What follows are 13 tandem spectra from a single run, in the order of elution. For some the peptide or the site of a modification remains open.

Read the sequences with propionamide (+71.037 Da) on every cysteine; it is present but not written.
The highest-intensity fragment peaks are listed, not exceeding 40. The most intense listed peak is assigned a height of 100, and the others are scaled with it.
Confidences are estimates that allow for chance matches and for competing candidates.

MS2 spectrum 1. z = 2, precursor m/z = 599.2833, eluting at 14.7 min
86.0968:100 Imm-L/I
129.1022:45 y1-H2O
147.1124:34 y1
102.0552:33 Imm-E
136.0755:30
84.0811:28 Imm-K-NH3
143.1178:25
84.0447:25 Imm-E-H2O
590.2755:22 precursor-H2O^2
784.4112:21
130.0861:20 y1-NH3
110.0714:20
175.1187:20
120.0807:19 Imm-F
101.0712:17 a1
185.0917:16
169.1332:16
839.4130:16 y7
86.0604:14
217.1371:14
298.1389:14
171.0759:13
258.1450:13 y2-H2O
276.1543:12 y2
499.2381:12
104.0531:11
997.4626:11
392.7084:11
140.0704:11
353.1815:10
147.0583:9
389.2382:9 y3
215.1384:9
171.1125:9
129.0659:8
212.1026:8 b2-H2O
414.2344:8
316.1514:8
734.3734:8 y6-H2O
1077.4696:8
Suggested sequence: QTESTS(fo)FLEK (0.20); alternatively QTEST(fo)SFLEK (0.10); alternatively QTES(fo)TSFLEK (0.05); alternatively something unlisted (0.65)
The site of the modification is ambiguous.

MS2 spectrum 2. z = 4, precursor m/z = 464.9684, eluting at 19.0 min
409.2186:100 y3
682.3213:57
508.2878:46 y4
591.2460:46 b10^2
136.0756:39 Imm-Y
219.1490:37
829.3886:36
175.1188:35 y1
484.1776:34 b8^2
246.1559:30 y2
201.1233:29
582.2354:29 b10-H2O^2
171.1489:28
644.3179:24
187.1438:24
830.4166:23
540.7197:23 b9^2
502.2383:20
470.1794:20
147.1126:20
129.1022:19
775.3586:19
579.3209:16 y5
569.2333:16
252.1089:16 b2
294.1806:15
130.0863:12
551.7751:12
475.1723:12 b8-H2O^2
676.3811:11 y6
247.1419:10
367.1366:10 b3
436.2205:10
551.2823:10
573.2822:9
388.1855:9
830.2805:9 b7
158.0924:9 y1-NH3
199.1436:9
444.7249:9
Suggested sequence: HNN(deam)CMASHLTPAVYAR (0.95)
Monoisotopic mass: 1855.8458 Da
Backbone bonds with an ion: 11 of 15

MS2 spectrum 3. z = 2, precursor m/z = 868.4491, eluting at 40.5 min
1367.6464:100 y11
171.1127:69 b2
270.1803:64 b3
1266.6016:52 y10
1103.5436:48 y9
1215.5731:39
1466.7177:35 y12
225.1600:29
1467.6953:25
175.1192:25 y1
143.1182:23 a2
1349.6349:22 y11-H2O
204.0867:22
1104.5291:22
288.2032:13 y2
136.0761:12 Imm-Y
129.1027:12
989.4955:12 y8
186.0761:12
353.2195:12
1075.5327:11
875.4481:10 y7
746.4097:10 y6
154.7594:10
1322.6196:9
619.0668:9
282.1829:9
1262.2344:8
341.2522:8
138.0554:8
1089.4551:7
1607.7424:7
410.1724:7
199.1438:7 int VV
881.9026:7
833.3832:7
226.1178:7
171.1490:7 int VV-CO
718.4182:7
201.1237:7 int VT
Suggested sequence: VAVVTYNNEVTT(fo)EIR (0.45); alternatively VAVVTYNNEVT(fo)TEIR (0.40); alternatively something unlisted (0.15)
The site of the modification is ambiguous.

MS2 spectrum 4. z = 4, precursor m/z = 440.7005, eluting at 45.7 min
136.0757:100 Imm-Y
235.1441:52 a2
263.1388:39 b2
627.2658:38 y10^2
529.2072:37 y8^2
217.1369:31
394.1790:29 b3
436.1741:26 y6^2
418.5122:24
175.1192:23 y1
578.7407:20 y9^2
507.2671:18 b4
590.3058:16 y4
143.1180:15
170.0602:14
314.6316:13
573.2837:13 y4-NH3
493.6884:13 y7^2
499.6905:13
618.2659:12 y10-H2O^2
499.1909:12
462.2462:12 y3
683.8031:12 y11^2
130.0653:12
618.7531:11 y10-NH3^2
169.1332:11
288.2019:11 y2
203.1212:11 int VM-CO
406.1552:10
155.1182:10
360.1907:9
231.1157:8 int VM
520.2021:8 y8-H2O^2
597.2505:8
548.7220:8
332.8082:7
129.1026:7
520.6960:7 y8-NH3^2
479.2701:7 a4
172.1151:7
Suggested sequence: YVMLPVADQDQCIR + a calcium ion in place of two protons (+37.947 Da) (site open) (0.90)

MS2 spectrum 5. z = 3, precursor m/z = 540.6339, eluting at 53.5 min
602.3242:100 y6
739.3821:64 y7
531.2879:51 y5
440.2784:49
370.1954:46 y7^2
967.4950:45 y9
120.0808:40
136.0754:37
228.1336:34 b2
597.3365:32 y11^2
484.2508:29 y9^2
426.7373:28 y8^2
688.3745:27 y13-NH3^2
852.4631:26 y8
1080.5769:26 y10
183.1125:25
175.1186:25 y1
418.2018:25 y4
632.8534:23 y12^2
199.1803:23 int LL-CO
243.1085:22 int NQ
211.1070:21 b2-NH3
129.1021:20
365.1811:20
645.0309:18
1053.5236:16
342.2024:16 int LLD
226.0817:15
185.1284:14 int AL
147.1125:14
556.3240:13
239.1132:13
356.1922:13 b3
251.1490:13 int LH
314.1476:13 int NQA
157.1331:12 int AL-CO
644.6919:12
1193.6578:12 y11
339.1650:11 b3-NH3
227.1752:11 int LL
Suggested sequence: LNQALLDLHALGS(fo)AR (0.85); alternatively something unlisted (0.15)
Monoisotopic mass: 1618.8791 Da
Backbone bonds with an ion: 11 of 14

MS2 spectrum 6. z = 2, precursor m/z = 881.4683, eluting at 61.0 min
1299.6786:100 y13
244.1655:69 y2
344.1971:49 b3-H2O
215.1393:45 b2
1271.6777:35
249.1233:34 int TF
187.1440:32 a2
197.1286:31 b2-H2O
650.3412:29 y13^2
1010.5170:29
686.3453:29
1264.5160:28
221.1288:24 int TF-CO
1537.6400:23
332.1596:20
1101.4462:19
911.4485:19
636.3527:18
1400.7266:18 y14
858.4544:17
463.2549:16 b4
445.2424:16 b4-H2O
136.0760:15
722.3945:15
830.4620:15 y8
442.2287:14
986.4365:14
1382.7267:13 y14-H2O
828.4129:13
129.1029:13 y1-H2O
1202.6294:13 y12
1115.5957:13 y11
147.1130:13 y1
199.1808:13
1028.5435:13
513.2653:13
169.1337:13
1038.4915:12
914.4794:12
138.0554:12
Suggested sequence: ITFTPSS(fo)GIASEVTVPK (0.40); alternatively ITFTPSSGIAS(fo)EVTVPK (0.30); alternatively ITFTPSSGIASEVT(fo)VPK (0.15); alternatively something unlisted (0.15)
The site of the modification is ambiguous.

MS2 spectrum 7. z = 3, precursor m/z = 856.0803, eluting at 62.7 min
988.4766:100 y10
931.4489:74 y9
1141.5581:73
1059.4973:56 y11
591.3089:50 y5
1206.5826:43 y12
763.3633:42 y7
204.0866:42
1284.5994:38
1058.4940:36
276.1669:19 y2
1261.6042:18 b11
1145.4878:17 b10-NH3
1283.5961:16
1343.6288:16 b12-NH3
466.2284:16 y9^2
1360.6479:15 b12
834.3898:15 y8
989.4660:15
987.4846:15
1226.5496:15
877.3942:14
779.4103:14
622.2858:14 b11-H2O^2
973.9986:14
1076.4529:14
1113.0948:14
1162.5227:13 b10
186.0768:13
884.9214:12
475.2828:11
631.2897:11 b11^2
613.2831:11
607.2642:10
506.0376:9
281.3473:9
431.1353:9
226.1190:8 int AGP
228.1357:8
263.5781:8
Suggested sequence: QYLVFHDGDSVVFAGPAGN(deam)SVETR (0.90)
Monoisotopic mass: 2565.2136 Da
Backbone bonds with an ion: 10 of 23

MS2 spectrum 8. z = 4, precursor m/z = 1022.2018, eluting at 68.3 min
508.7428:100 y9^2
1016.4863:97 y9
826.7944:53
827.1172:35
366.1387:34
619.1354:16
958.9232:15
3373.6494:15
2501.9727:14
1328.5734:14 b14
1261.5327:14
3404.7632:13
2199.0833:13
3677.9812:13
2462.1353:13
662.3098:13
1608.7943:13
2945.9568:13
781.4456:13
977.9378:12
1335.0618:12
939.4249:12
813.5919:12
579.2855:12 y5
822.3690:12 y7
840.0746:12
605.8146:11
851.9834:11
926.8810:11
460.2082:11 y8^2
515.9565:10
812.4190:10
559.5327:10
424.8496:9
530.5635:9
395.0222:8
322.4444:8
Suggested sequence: DNSGSHGSPTSGMLHGVFFSCNTEFNTGQPPQDSPYGR picked at isotope +2 (0.30); alternatively DN(deam)SGSHGSPTSGMLHGVFFSCNTEFNTGQPPQDSPYGR picked at isotope +1 (0.25); alternatively something unlisted (0.45)
Deamidation and a 13C precursor both add about 1 Da.

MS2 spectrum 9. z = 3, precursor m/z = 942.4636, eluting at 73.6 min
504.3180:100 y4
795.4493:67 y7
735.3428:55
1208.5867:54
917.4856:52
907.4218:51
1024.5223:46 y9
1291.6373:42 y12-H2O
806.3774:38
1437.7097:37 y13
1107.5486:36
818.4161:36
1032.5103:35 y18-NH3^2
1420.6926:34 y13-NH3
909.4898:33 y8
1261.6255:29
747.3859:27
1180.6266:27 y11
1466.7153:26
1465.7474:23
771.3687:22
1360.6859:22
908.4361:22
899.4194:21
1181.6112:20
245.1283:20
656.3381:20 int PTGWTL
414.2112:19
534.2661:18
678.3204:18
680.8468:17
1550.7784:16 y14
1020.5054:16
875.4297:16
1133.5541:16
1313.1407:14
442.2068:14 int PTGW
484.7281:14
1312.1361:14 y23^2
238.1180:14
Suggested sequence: TTPTGWTLDQCIQT(fo)GVDNPGHPFIK (0.35); alternatively something unlisted (0.65)

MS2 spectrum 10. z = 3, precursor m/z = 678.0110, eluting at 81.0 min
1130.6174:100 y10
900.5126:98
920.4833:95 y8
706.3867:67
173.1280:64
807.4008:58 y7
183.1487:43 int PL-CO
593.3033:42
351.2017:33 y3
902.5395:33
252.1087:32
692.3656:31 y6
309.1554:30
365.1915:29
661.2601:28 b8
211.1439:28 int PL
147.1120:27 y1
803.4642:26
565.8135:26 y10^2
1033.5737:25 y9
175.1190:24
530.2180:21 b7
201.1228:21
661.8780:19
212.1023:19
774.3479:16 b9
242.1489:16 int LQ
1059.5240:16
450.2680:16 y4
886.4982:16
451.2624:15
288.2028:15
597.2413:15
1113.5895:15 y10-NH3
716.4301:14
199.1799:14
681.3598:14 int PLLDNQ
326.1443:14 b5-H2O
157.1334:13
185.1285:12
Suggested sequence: AGGSAS(fo)AMLQPLLDNQVGFK (0.70); alternatively AGGS(fo)ASAMLQPLLDNQVGFK (0.15); alternatively something unlisted (0.15)
The site of the modification is ambiguous.

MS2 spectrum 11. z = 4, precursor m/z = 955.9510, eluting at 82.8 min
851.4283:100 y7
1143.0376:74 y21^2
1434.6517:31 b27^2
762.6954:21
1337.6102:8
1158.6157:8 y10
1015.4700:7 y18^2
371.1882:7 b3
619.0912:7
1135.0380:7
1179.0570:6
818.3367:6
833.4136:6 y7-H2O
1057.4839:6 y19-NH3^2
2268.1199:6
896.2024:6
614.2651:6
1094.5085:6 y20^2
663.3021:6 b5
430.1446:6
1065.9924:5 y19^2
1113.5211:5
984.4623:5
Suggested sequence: LEQYEGPGFCGPLAPGTGGPFTTCHAHVPPESFFK picked at isotope +3 (0.90)
Monoisotopic mass: 3816.7705 Da
Backbone bonds with an ion: 9 of 34

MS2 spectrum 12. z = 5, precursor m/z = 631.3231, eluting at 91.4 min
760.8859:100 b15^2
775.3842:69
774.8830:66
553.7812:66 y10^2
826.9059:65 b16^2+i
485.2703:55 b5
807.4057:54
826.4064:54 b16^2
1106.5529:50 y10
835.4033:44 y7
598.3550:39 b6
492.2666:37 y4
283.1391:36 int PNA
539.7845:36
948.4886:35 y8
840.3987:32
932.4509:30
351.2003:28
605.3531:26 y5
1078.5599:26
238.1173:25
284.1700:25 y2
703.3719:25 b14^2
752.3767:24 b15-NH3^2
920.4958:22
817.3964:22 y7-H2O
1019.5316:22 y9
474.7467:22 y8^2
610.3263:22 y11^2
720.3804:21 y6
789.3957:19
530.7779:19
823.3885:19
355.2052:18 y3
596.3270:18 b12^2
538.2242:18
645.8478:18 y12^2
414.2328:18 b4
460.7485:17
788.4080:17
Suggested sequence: KVADALTNAVAHVDDMPNALSALS(fo)DLHAHK (0.80); alternatively KVADALTNAVAHVDDMPNALS(fo)ALSDLHAHK (0.05); alternatively something unlisted (0.15)
The site of the modification is ambiguous.

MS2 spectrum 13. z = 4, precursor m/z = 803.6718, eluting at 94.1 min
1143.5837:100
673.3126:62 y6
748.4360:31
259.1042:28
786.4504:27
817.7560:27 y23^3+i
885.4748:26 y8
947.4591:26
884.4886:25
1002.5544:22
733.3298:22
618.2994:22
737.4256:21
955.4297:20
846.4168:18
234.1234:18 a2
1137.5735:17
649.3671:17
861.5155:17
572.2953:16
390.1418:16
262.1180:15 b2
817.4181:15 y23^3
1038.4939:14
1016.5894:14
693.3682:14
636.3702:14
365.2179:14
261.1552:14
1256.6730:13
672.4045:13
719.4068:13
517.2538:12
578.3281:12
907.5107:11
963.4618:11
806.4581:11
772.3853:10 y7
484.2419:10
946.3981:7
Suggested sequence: NFSAIINPPQACILAIGASEDKLVPADNEK picked at isotope +2 (0.60); alternatively something unlisted (0.40)

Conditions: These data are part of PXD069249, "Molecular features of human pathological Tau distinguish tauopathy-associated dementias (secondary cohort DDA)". Sample: Homo sapiens. Conditions of this sample: material: brain tissue, Brodmann area 39; extract: sarkosyl-insoluble fraction; clinical group: progressive supranuclear palsy. The digestion used trypsin. MS2 spectra: HCD, acquired on Q Exactive HF.